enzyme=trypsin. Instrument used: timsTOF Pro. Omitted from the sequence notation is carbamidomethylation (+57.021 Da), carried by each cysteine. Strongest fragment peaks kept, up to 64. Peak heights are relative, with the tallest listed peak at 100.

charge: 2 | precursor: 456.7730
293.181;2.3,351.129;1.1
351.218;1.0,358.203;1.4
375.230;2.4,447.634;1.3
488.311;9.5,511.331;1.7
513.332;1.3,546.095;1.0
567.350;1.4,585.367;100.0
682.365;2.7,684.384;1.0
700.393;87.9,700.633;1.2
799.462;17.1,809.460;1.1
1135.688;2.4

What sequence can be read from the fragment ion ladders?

The neutral mass is 911.531 Da for the 2+ precursor at m/z 456.7730.

y series (read from the C-terminus; start 19.018, water plus a proton):
y ion 375.230: +356.212 = an open gap
y ion 488.311: +113.081 = L/I
y ion 585.367: +97.056 = P
y ion 700.393: +115.026 = D
y ion 799.462: +99.069 = V
Intact peptide (MH+) less the final y ion: 113.08 = L/I

Reading, N- to C-terminus: LVDPL[gap 356.212] (unresolved stretches are given as masses). I and L are not distinguished.

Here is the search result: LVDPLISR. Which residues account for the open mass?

356.212 Da is ISR, whose residues add up to 356.217.
Its calculated mass is 911.544 Da, and the precursor gives 911.531.

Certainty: near certain, 99%
Peak identities: 375.23: y3; 488.31: y4; 585.37: y5; 700.39: y6; 799.46: y7; 358.20: y3-NH3; 567.35: y5-H2O